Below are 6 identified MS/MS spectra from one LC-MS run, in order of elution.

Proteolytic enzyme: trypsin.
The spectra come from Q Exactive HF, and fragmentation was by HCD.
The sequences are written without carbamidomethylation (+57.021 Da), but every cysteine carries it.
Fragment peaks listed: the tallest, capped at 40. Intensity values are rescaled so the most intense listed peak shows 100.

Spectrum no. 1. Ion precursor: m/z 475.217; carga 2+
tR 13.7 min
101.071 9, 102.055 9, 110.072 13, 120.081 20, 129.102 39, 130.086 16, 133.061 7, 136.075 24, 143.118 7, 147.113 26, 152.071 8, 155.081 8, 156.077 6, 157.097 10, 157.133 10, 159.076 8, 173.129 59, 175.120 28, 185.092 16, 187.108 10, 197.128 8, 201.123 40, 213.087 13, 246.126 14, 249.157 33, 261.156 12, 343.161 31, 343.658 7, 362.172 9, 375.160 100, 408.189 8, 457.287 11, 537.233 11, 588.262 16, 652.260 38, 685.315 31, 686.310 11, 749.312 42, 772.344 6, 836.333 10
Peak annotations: 375.160: y6++ | 173.129: a2+ | 749.312: y6+ | 201.123: b2+ | 129.102: y1-H2O+ | 652.260: y5+ | 685.315: y6-CH4SO+ | 343.161: y6-CH4SO++ | 147.113: y1+ | 130.086: y1-NH3+ | 185.092: int SP | 588.262: y5-CH4SO+ | 213.087: int PD | 261.156: y2+ | 537.233: y4+ | 157.097: int SP-CO | 102.055: imm. E | 408.189: y3+ | 772.344: y7-CH4SO+
Shortlist:
1) ISPDEM(ox)NK: 0.99
Molecular formula: C38H64N10O16S
Measured neutral mass: 948.419 Da

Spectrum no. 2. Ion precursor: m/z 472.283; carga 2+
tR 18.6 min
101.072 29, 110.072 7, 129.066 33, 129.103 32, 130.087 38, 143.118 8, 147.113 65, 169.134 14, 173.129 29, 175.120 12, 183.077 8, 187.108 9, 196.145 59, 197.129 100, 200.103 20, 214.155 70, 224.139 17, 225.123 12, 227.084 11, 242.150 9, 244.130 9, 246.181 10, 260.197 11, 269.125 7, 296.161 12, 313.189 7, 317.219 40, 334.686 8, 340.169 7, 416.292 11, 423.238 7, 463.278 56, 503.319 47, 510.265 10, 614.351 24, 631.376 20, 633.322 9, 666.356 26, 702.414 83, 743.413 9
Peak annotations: 702.414: y7+ | 214.155: a2+ | 147.113: y1+ | 463.278: p-H2O++ | 503.319: y5+ | 317.219: y3+ | 130.087: y1-NH3+ | 129.103: y1-H2O+ | 101.072: a1+ | 666.356: b7-H2O+ | 614.351: y6-NH3+ | 631.376: y6+ | 200.103: int AQ | 224.139: b2-H2O+ | 296.161: b3-NH3+ | 225.123: b2-NH3+ | 260.197: y2+ | 510.265: b5-H2O+ | 242.150: b2+ | 244.130: int SVG | 187.108: int SV | 313.189: b3+ | 423.238: b4-H2O+
Shortlist:
1) QIAQSVGIK: 0.99
Molecular formula: C41H74N12O13
Measured neutral mass: 942.551 Da

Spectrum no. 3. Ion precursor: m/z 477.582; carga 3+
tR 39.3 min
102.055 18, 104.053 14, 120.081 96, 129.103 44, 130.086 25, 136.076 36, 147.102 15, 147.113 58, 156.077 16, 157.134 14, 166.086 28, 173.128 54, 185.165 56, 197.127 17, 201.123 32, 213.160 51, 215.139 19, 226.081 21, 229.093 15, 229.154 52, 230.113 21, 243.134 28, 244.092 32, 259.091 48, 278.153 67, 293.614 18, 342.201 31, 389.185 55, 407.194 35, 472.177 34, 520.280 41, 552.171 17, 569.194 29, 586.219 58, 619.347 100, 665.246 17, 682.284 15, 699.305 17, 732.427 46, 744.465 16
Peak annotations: 619.347: y5+ | 278.153: y2+ | 147.113: y1+ | 586.219: b5+ | 185.165: int IV-CO | 389.185: y3-H2O+ | 213.160: int IV | 732.427: y6+ | 129.103: y1-H2O+ | 520.280: y4+ | 407.194: y3+ | 472.177: b4+ | 244.092: b2+ | 342.201: int VIE | 569.194: b5-NH3+ | 243.134: int IE | 130.086: y1-NH3+ | 226.081: b2-H2O+ | 215.139: int IE-CO | 102.055: imm. E | 699.305: b6+ | 682.284: b6-NH3+ | 229.093: int NN | 104.053: imm. M
Shortlist:
1) NENNNLIVIEMK: 0.99
Molecular formula: C60H103N17O21S
Measured neutral mass: 1429.724 Da

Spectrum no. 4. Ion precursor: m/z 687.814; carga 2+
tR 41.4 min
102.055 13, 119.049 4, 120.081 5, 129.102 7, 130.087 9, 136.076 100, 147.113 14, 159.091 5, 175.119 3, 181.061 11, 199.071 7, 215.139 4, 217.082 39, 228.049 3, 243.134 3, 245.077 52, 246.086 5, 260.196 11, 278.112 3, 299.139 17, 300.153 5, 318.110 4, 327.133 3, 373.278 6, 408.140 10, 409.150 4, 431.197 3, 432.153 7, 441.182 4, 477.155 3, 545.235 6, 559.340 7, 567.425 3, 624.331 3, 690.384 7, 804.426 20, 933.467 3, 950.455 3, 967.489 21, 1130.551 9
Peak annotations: 136.076: imm. Y | 245.077: b2+ | 217.082: a2+ | 967.489: y8+ | 804.426: y7+ | 299.139: int YY-CO | 147.113: y1+ | 102.055: imm. E | 260.196: y2+ | 408.140: b3+ | 130.087: y1-NH3+ | 1130.551: y9+ | 129.102: y1-H2O+ | 690.384: y6+ | 432.153: int NMGE | 559.340: y5+ | 373.278: y3+ | 300.153: int GEI | 215.139: int EI-CO | 318.110: int MGE | 409.150: int YNM | 243.134: int EI | 950.455: y8-NH3+ | 278.112: int YN | 431.197: int MGEI | 327.133: int YY
Shortlist:
1) DEYYNMGEIIK: 0.99
Molecular formula: C61H91N13O21S
Measured neutral mass: 1373.613 Da

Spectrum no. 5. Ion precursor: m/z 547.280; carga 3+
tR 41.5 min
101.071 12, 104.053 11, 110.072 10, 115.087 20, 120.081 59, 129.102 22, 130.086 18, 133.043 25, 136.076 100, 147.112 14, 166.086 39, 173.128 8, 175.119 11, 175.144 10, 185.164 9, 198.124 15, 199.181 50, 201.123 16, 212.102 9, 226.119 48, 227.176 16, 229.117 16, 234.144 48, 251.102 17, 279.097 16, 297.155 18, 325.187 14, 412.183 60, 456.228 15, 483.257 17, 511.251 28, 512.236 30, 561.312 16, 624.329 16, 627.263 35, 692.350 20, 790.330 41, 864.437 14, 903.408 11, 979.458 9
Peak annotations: 136.076: imm. Y | 412.183: int PQAD | 199.181: a2+ | 226.119: int PQ | 234.144: y2+ | 790.330: y6+ | 166.086: y3-H2O++ | 627.263: y5+ | 512.236: y4+ | 511.251: int PQADV | 129.102: y1-H2O+ | 297.155: int PQA | 130.086: y1-NH3+ | 251.102: int YD-CO | 227.176: b2+ | 279.097: int YD | 198.124: int PQ-CO | 147.112: y1+ | 101.071: imm. Q | 903.408: y7+
Shortlist:
1) IIPQADVLYDYDSK: 0.99
Molecular formula: C75H114N16O25
Measured neutral mass: 1638.818 Da

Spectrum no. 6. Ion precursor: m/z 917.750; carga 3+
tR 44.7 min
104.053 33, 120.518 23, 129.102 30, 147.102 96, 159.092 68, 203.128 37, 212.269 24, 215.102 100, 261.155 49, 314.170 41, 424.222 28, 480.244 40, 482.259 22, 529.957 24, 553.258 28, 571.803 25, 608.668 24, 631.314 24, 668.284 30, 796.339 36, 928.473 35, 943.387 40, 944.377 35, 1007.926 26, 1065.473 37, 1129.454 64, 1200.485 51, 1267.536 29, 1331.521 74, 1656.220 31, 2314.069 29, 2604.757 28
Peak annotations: 215.102: b2+ | 1331.521: y10+ | 159.092: imm. W | 1129.454: y8+ | 1200.485: y9+ | 261.155: y2+ | 314.170: b3+ | 943.387: y7+ | 480.244: int PAPDV | 796.339: y6+ | 104.053: imm. M | 129.102: y1-H2O+ | 668.284: y5+ | 1267.536: y10-CH4SO+ | 553.258: y4+ | 424.222: y3+ | 482.259: b5+
Shortlist:
1) VDVPAPDVNTNGQIMAWM(ox)QDEYNK: 0.99
Molecular formula: C118H179N31O41S2
Measured neutral mass: 2750.228 Da